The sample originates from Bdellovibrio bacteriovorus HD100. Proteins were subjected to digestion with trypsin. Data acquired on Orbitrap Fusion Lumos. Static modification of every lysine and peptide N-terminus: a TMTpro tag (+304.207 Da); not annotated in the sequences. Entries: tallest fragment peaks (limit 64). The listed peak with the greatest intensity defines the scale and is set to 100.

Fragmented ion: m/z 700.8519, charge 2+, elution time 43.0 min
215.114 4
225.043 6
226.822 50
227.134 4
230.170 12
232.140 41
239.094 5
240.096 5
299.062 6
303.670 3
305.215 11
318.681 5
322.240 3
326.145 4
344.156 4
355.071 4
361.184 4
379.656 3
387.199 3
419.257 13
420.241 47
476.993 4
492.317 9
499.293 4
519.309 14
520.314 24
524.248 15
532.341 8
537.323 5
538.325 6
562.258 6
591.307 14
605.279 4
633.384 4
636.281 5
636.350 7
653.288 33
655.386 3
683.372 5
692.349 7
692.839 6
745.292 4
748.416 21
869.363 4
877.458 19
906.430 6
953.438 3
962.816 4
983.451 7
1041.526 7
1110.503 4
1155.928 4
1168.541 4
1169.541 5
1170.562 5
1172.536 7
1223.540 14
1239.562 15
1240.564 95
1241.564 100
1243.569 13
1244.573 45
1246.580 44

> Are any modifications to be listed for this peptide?
No modifications to list.

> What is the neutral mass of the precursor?
1399.689 Da [(m/z − 1.00728) × 2].

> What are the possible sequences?
1. NITDEYEGR 99%

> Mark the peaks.
y2-NH3 (215.114), y2 (232.140), intact tag (305.215), y3-NH3 (344.156), y3 (361.184), b1 (419.257), y4 (524.248), b2 (532.341), b3 (633.384), y5 (653.288), b4 (748.416), y7 (869.363), b5 (877.458)

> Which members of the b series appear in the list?
b1, b2, b3, b4 and b5.

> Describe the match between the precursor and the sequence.
Compared with the calculated m/z (700.8525), the error amounts to -0.8 ppm.